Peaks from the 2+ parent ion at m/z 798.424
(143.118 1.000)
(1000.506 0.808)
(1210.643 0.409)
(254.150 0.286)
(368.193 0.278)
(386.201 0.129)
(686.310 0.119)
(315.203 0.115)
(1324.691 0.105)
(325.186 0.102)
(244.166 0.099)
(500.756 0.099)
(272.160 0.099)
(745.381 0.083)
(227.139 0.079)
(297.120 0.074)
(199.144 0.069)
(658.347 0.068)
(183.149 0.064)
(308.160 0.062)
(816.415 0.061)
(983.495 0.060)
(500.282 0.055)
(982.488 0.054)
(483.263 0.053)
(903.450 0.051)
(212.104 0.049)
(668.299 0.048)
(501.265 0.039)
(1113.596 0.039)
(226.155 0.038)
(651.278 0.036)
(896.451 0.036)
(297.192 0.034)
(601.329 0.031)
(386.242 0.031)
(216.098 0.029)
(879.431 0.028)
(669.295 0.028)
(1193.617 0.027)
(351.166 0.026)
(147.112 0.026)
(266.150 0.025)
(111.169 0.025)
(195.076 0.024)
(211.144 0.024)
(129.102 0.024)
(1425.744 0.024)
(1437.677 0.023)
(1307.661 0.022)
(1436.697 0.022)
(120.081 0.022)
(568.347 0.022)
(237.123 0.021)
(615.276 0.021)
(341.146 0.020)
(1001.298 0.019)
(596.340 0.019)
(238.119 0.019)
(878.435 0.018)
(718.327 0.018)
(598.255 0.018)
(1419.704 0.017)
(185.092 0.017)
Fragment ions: {"147.112": "y1", "315.203": "y3", "386.242": "y4", "500.282": "y5", "601.329": "y6", "658.347": "y7", "745.381": "y8", "816.415": "y9", "903.450": "y10", "1000.506": "y11", "500.756": "y11^2+", "1113.596": "y12", "1210.643": "y13", "1324.691": "y14", "1425.744": "y15", "272.160": "b2", "386.201": "b3", "483.263": "b4", "596.340": "b5", "129.102": "y1-H2O", "297.192": "y3-H2O", "982.488": "y11-H2O", "983.495": "y11-NH3", "1193.617": "y13-NH3", "1307.661": "y14-NH3", "254.150": "b2-H2O", "368.193": "b3-H2O", "143.118": "a1", "244.166": "a2", "568.347": "a5", "183.149": "int PL-CO", "185.092": "int PS", "211.144": "int PL", "212.104": "int NP", "216.098": "int TN", "325.186": "int NPL"}
ID: [Carbamidomethyl]-ITNPLPSASGTNAPAK (prob. 0.80) / [Carbamidomethyl]-ITNPLPSASGTNAAPK (prob. 0.10)
The order of two neighbouring residues is in doubt.
Precursor neutral mass: 1594.833 Da

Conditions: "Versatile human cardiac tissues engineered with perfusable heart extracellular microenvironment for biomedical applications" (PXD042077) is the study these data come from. The sample comes from Sus scrofa domesticus. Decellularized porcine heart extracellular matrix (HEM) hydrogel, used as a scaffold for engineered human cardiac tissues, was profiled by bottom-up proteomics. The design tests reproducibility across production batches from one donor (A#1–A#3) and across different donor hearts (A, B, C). Sample details: material: decellularized heart extracellular matrix hydrogel. The proteins underwent trypsin digestion. Instrument: Q Exactive HF; fragmentation: HCD.